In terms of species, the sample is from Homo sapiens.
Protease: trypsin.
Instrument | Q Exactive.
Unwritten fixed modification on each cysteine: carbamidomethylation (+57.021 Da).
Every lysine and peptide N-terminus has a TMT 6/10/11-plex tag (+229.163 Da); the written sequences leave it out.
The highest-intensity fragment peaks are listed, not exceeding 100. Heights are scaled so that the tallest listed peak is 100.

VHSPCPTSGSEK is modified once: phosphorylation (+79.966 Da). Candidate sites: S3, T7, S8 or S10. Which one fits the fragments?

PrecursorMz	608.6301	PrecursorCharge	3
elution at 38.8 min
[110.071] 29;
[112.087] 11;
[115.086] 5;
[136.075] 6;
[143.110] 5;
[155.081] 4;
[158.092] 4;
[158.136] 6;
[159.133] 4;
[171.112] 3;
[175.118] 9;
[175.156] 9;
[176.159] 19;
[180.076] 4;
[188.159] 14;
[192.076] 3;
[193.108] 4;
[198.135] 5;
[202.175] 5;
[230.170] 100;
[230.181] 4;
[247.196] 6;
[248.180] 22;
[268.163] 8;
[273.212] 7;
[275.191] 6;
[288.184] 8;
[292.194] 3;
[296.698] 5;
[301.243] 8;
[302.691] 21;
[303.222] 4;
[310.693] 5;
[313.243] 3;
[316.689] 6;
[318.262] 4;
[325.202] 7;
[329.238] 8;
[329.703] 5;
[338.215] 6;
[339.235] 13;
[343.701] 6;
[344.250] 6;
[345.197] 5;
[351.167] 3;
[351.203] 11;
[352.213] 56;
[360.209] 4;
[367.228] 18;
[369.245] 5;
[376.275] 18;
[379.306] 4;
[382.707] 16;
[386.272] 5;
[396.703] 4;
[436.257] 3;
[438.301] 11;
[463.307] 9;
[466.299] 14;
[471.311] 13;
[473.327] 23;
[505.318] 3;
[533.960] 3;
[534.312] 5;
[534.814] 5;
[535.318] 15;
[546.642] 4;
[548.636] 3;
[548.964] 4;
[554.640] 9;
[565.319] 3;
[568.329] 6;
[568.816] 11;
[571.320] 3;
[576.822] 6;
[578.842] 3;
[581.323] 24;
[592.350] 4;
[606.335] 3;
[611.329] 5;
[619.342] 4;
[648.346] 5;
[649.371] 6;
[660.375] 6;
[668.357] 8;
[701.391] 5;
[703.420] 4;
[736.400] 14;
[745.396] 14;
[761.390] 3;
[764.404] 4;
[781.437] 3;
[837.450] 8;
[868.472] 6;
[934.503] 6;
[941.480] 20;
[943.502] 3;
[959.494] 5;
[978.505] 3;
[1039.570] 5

The modification is located at S3, i.e. VHS(ph)PCPTSGSEK. ion(s): y6+ at 837.450 and y7+ at 934.503 | fits: S3 | does not fit: T7. Modification at S3 explains y5+ at 736.400, y6+ at 837.450 and y7+ at 934.503; modification at S8 does not. It is S3, and not S10, that fits y5+ at 736.400, y6+ at 837.450 and y7+ at 934.503.

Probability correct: 0.99
Peak identities: 376.275 y1+, 505.318 y2+, 592.350 y3+, 649.371 y4+, 736.400 y5+, 837.450 y6+, 934.503 y7+, 329.238 b1+, 466.299 b2+, 535.318 b3-H3PO4+, 268.163 b3-H3PO4++, 316.689 b4-H3PO4++, 396.703 b5-H3PO4++, 301.243 a1+, 438.301 a2+, 110.071 imm(H), 230.170 intact tag